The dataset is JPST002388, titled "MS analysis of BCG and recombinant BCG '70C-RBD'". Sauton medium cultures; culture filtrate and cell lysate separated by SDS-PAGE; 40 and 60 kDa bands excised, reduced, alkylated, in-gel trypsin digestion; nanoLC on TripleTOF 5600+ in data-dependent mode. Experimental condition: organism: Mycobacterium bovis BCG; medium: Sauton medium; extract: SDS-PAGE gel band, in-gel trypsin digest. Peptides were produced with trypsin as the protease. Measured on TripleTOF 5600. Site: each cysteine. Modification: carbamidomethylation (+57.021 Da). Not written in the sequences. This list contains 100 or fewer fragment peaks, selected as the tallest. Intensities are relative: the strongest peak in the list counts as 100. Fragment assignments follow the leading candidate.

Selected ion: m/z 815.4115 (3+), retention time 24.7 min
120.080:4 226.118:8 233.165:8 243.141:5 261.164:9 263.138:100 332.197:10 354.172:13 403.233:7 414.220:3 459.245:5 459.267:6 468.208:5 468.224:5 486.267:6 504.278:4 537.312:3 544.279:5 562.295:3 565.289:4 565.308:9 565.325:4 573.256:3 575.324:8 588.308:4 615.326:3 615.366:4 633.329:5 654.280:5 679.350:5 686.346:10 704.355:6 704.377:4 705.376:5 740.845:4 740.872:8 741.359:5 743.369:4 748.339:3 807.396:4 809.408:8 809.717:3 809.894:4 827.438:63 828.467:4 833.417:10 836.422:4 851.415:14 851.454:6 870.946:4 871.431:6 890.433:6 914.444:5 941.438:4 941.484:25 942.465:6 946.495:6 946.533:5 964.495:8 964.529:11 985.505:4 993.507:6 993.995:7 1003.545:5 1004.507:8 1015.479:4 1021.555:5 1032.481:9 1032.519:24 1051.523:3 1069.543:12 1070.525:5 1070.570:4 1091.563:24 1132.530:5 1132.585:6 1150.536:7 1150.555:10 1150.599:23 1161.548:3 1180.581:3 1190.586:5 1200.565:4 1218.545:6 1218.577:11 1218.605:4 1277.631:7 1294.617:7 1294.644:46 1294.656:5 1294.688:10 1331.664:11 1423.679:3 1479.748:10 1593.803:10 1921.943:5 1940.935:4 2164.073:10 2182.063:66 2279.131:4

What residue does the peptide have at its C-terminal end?
The residue is phenylalanine (F).

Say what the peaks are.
{"immonium F": 120.080, "int(PQ)": 226.118, "a(2)": 233.165, "b(2)-H2O": 243.141, "b(2)": 261.164, "y(2)": 263.138, "b(3)": 332.197, "int(PQQ)": 354.172, "b(4)": 403.233, "y(7)(2+)": 414.220, "y(4)": 459.267, "int(PQQN)": 468.224, "b(5)-H2O": 486.267, "b(5)": 504.278, "int(PDRPV)": 565.308, "b(6)": 575.324, "y(5)": 615.366, "b(7)-H2O": 686.346, "b(7)": 704.355, "y(13)(2+)": 740.872, "prec-H2O(3+)": 809.408, "prec-NH3(3+)": 809.717, "y(7)": 827.438, "b(8)-H2O": 833.417, "b(8)": 851.415, "y(15)(2+)": 870.946, "y(8)": 941.484, "b(9)-H2O": 946.495, "b(9)": 964.529, "b(18)(2+)": 993.507, "b(18)(2+) M+1": 993.995, "b(10)-H2O": 1003.545, "b(10)": 1021.555, "y(9)-H2O": 1051.523, "y(9)": 1069.543, "b(20)(2+)": 1091.563, "b(11)-H2O": 1132.585, "b(11)": 1150.599, "y(10)-NH3": 1180.581, "y(11)-NH3": 1277.631, "y(11)": 1294.656, "y(12)": 1423.679, "y(14)": 1593.803, "y(17)": 1940.935, "b(20)-H2O": 2164.073, "b(20)": 2182.063, "b(21)": 2279.131}

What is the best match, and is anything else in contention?
1) LFAATAEFLGEPQQNPDRPVPF [99%]

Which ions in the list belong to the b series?
b2, b3, b4, b5, b6, b7, b8, b9, b10, b11, b18, b20 and b21.

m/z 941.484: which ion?
The m/z 941.484 peak is y(8), meaning the last 8 residues (NPDRPVPF), charge 1+.

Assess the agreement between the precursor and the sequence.
The m/z calculates to 815.4130, so the error is -1.9 ppm.